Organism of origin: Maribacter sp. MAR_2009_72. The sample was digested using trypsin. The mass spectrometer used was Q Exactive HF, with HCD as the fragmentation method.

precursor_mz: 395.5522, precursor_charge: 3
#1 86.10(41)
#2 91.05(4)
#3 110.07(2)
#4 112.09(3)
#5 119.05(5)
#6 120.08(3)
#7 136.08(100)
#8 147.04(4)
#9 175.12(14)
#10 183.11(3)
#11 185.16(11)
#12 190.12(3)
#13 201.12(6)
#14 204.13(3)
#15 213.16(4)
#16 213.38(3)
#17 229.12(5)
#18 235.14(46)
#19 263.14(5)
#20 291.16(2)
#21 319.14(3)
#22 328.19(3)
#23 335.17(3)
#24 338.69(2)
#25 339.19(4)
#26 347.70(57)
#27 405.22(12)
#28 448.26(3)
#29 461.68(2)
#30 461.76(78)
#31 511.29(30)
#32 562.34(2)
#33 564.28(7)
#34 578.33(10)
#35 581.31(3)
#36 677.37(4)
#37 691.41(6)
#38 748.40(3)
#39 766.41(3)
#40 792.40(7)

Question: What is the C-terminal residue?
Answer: R, arginine.

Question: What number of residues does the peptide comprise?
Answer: Number of residues: 9.

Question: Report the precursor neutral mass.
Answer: It comes to 1183.635 Da, via (m/z − 1.00728) × 3.

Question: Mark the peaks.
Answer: 136.08: Y immonium, 461.76: y7++, 347.70: y5++, 235.14: a2, 86.10: L/I immonium, 511.29: y8++, 175.12: y1, 405.22: y6++, 185.16: internal-VL-CO, 792.40: y6-NH3, 564.28: y4-NH3, 201.12: internal-LS, 229.12: internal-LD, 263.14: b2, 677.37: y5-NH3, 213.16: internal-VL, 581.31: y4, 112.09: R-NH3 immonium, 183.11: internal-LS-H2O, 328.19: internal-VLD, 338.69: y5-H2O++, 291.16: y4++

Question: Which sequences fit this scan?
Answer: YVLDLSYRR
Probability correct: 99%

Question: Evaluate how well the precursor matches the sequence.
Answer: Theoretical m/z = 395.5523, thus error = -0.2 ppm.

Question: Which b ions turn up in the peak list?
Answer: b2.

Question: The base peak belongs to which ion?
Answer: The peak at m/z 136.08 is the ion Y immonium, which here means the immonium ion of tyrosine.

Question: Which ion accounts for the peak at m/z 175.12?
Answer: The ion y1 gives the peak at m/z 175.12; it corresponds to the last residue (R), charge 1+.